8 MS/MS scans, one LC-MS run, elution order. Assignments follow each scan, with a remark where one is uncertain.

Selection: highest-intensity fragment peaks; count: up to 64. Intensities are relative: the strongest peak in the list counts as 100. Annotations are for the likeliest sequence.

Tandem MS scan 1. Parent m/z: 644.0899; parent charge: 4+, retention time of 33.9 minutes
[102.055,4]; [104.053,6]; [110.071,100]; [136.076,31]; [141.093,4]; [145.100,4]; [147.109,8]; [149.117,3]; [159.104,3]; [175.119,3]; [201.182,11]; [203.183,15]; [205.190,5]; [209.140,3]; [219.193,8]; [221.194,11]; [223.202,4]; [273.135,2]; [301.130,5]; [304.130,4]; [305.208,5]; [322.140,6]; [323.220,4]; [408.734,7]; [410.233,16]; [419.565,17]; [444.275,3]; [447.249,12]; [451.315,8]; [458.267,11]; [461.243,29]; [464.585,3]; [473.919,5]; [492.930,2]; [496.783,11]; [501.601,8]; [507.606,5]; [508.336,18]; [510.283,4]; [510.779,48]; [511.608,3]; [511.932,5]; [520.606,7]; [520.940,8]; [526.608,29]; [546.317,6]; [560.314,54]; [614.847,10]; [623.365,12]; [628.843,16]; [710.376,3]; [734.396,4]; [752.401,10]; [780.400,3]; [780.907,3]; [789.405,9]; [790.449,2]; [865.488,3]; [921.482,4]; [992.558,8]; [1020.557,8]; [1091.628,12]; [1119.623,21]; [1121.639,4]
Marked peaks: [(102.055, "imm. E"), (104.053, "imm. M"), (110.071, "imm. H"), (136.076, "imm. Y"), (273.135, "internal HY-CO"), (301.130, "internal HY"), (304.130, "internal YTG-H2O"), (322.140, "internal YTG"), (419.565, "b(8)^3"), (451.315, "y(1)"), (461.243, "b(5)^2"), (473.919, "b(9)^3"), (507.606, "b(10)^3"), (508.336, "y(2)"), (510.779, "b(6)^2"), (526.608, "b(11)^3"), (560.314, "b(7)^2"), (623.365, "y(3)"), (628.843, "b(8)^2"), (710.376, "b(9)^2"), (734.396, "y(4)-H2O"), (752.401, "y(4)"), (780.400, "b(11)-H2O^2"), (780.907, "b(11)-H2O^2 isotope"), (789.405, "b(11)^2"), (865.488, "y(5)"), (921.482, "b(5)"), (992.558, "a(6)"), (1020.557, "b(6)"), (1091.628, "a(7)"), (1119.623, "b(7)")]
Assignment: (+304.21)-RGQTC(+71.04)VVHYTGMLEDGK(+304.21)
Estimated probability: 70%
Lower-ranked matches: none

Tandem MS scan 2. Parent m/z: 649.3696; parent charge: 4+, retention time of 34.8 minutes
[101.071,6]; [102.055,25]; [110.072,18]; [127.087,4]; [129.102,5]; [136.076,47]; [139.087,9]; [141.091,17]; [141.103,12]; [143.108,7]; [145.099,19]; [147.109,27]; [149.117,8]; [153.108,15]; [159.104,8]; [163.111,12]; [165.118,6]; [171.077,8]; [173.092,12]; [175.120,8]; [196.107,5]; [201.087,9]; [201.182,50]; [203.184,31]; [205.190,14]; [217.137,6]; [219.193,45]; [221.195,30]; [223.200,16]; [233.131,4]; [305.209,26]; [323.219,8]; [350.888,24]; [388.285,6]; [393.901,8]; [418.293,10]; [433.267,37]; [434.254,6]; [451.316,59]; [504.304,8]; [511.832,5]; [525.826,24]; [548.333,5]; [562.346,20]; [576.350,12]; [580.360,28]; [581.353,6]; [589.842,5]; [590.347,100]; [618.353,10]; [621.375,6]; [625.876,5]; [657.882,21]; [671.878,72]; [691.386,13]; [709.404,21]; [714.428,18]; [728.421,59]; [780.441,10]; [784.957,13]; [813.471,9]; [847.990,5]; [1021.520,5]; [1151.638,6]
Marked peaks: [(101.071, "imm. Q"), (102.055, "imm. E"), (136.076, "imm. Y"), (173.092, "internal TA"), (201.087, "internal AE"), (305.209, "whole tag"), (433.267, "b(1)"), (451.316, "y(1)"), (504.304, "b(2)"), (525.826, "b(4)^2"), (562.346, "y(2)-H2O"), (580.360, "y(2)"), (581.353, "b(5)-H2O^2"), (590.347, "b(5)^2"), (618.353, "b(3)"), (671.878, "b(6)^2"), (691.386, "y(3)-H2O"), (709.404, "y(3)"), (728.421, "b(7)^2"), (780.441, "y(4)"), (784.957, "b(8)^2"), (813.471, "b(9)^2"), (847.990, "b(10)-H2O^2")]
Assignment: (+304.21)-QANK(+304.21)EYLLGSTAEEK(+304.21) picked at isotope +1
Estimated probability: 99%
Lower-ranked matches: none
Share of listed intensity explained: 54%; Order not fixed by the main ion series: S10-T11

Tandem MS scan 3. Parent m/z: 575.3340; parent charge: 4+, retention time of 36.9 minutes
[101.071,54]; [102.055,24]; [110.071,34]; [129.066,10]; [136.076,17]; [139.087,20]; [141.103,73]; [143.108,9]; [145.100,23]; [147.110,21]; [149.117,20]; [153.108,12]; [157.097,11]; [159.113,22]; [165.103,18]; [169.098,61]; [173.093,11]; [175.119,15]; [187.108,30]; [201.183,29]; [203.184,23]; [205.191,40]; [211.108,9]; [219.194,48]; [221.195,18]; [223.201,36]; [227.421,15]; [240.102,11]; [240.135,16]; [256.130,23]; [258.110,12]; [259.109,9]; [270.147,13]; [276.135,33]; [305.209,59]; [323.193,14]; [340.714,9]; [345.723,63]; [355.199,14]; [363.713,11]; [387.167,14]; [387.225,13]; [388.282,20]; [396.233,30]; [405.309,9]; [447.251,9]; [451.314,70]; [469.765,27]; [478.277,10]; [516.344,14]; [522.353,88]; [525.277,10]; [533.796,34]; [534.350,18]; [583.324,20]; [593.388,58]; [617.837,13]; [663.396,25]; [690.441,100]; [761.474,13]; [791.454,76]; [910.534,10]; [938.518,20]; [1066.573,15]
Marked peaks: [(101.071, "imm. Q"), (102.055, "imm. E"), (159.113, "internal VS-CO"), (169.098, "internal AP"), (187.108, "internal VS"), (305.209, "whole tag"), (323.193, "b(3)-H2O^2"), (345.723, "y(4)^2"), (387.225, "b(4)-H2O^2"), (396.233, "b(4)^2"), (405.309, "a(1)"), (451.314, "y(1)"), (469.765, "b(5)^2"), (516.344, "b(2)-H2O"), (522.353, "y(2)"), (525.277, "b(6)-NH3^2"), (533.796, "b(6)^2"), (534.350, "b(2)"), (583.324, "b(7)^2"), (593.388, "y(3)"), (617.837, "b(8)-H2O^2"), (663.396, "b(3)"), (690.441, "y(4)"), (761.474, "y(5)"), (791.454, "b(4)"), (938.518, "b(5)"), (1066.573, "b(6)")]
Assignment: K(+304.21)TEQFQVSVSVAPAAK(+304.21)
Estimated probability: 98%
Lower-ranked matches: none
Share of listed intensity explained: 57%; Order not fixed by the main ion series: K1-T2, S8-V11

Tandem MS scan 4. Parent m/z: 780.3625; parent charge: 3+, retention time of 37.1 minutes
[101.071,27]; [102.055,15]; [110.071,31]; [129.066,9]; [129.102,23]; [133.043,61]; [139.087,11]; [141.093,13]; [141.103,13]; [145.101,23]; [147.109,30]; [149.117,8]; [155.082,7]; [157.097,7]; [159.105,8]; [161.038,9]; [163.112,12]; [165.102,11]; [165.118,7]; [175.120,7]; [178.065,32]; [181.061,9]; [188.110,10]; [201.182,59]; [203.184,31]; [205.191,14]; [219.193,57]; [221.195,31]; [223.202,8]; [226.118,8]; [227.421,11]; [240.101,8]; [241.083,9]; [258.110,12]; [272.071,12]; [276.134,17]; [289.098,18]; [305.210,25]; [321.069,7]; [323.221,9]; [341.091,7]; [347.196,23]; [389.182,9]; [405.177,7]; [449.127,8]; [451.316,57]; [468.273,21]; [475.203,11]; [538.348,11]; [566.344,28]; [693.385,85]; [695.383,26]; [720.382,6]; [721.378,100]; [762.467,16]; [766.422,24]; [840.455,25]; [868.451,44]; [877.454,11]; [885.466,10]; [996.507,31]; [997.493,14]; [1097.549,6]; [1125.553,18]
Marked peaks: [(101.071, "imm. Q"), (102.055, "imm. E"), (133.043, "imm. C(cam)"), (305.210, "whole tag"), (405.177, "internal FQE"), (449.127, "internal C(+57.02)C(+57.02)Q"), (451.316, "y(1)"), (468.273, "b(1)"), (566.344, "y(2)"), (693.385, "a(4)"), (695.383, "y(3)"), (721.378, "b(4)"), (766.422, "y(4)"), (840.455, "a(5)"), (868.451, "b(5)"), (877.454, "y(5)-NH3"), (996.507, "b(6)"), (1097.549, "a(7)"), (1125.553, "b(7)")]
Assignment: (+304.21)-YN(-17.03)GVFQEC(+57.02)C(+57.02)QAEDK(+304.21)
Estimated probability: 70%
Lower-ranked matches: none

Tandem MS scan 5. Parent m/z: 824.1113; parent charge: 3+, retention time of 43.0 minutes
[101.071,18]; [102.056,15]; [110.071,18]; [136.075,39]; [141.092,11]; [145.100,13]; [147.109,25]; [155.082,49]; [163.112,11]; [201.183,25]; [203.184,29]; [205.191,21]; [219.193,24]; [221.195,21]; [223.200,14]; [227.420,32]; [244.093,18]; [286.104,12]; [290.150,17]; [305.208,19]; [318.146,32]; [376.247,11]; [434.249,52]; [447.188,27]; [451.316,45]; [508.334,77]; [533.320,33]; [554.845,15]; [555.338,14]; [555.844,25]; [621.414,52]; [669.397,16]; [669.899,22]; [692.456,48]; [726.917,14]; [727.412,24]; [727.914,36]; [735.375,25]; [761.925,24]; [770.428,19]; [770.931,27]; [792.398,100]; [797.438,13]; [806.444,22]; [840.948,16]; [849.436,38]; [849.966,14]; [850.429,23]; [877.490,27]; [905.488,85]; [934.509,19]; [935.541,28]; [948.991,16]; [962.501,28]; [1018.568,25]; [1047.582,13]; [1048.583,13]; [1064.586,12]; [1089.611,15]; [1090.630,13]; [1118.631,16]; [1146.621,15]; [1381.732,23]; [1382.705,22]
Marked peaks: none
Assignment: unassigned

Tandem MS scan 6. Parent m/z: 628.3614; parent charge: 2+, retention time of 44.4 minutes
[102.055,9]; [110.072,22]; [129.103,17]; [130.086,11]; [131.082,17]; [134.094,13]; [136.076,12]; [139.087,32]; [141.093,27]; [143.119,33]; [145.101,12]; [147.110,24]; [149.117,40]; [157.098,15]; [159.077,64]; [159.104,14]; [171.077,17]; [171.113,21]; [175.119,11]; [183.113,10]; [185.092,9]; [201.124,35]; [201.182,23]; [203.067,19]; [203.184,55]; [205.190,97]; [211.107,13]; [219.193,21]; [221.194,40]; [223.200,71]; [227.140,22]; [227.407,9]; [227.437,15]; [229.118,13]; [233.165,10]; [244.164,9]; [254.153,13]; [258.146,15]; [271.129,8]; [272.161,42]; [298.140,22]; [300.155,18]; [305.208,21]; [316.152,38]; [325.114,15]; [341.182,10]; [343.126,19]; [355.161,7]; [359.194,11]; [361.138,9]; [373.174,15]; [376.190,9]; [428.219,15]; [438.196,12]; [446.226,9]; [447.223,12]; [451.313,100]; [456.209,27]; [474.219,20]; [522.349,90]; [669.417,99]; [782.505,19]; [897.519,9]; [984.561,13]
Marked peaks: [(131.082, "a(2)"), (159.077, "b(2)"), (244.164, "a(3)"), (254.153, "b(3)-H2O"), (258.146, "internal GIS"), (272.161, "b(3)"), (341.182, "b(4)-H2O"), (359.194, "b(4)"), (446.226, "a(5)"), (447.223, "internal DIFA"), (451.313, "y(1)"), (456.209, "b(5)-H2O"), (474.219, "b(5)"), (522.349, "y(2)"), (669.417, "y(3)"), (782.505, "y(4)"), (897.519, "y(5)"), (984.561, "y(6)")]
Assignment: TGISDIFAK(+304.21)
Estimated probability: 99%
Lower-ranked matches: none
Share of listed intensity explained: 37%; Order not fixed by the main ion series: T1-G2

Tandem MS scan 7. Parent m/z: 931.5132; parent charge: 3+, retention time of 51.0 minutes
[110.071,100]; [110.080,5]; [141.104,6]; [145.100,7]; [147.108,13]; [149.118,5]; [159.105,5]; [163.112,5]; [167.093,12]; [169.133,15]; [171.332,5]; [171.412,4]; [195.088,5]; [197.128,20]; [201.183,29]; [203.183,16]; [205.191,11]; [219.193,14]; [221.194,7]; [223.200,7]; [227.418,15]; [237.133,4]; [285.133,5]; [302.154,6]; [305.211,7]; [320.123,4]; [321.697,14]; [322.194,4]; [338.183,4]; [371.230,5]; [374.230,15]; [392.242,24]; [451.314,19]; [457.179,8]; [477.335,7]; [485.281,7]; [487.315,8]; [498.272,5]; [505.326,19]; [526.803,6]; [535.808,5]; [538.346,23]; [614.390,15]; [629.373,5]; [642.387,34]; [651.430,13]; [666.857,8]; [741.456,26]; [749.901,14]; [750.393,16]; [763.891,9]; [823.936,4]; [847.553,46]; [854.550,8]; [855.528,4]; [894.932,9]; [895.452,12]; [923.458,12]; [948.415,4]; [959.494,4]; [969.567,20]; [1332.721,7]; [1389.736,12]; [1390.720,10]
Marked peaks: [(110.071, "imm. H"), (167.093, "internal GH-CO"), (169.133, "internal VP-CO"), (195.088, "internal GH"), (197.128, "internal VP"), (237.133, "internal HV"), (285.133, "internal HF"), (305.211, "whole tag"), (320.123, "internal FDG"), (321.697, "b(3)^2"), (371.230, "b(4)^2"), (392.242, "b(1)"), (451.314, "y(1)"), (457.179, "internal FDGH"), (477.335, "a(2)"), (485.281, "b(6)^2"), (487.315, "b(2)-H2O"), (505.326, "b(2)"), (526.803, "b(7)-H2O^2"), (535.808, "b(7)^2"), (538.346, "y(2)"), (614.390, "a(3)"), (642.387, "b(3)"), (651.430, "y(3)"), (666.857, "b(9)^2"), (741.456, "b(4)"), (763.891, "b(11)^2"), (847.553, "y(5)"), (854.550, "b(5)"), (894.932, "b(13)^2"), (923.458, "b(14)^2"), (969.567, "b(6)"), (1332.721, "b(9)"), (1389.736, "b(10)")]
Assignment: (+304.21)-SLHVLDTFDGHFDGVPVISK(+304.21) picked at isotope +1
Estimated probability: 99%
Lower-ranked matches: none
Share of listed intensity explained: 67%; Order not fixed by the main ion series: F8-D9, F12-D13, P16-V17

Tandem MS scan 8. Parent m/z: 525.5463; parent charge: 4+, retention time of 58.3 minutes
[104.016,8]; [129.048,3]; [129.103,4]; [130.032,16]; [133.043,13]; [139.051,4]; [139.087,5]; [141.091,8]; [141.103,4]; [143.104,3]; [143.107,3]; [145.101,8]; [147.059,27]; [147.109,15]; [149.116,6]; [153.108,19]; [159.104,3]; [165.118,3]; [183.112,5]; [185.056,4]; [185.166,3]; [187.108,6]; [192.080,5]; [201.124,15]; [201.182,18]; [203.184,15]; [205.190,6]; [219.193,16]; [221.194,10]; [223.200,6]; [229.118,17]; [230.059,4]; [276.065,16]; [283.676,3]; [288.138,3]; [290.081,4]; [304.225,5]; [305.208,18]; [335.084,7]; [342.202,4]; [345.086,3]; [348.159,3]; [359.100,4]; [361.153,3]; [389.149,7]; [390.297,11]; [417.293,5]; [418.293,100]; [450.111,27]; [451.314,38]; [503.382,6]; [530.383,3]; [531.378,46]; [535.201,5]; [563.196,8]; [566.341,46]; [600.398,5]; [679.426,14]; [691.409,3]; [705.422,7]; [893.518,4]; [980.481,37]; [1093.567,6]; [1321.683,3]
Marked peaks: [(133.043, "imm. C(cam)"), (201.124, "internal DI-CO"), (229.118, "internal DI"), (276.065, "internal C(+57.02)D"), (283.676, "y(2)^2"), (288.138, "internal IC(+71.04)"), (305.208, "whole tag"), (335.084, "internal C(+71.04)C(+57.02)"), (342.202, "internal DIL"), (389.149, "internal C(+57.02)DI"), (390.297, "a(1)"), (418.293, "b(1)"), (450.111, "internal C(+71.04)C(+57.02)D"), (451.314, "y(1)"), (503.382, "a(2)"), (531.378, "b(2)"), (566.341, "y(2)"), (679.426, "y(3)"), (705.422, "b(3)"), (893.518, "y(5)"), (980.481, "b(5)"), (1093.567, "b(6)"), (1321.683, "b(8)")]
Assignment: (+304.21)-LIC(+71.04)C(+57.02)DILDVLDK(+304.21)
Estimated probability: 90%
Lower-ranked matches: none
Share of listed intensity explained: 61%; Order not fixed by the main ion series: C4-D5

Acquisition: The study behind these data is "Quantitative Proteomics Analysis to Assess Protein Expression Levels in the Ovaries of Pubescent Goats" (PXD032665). The specimen is from Capra hircus. Experimental condition: strain: Anhui white goat; material: ovary; itraq mix: prepubertal and pubertal ovaries. The proteins had been digested by trypsin. Note that the instrument was Q Exactive HF.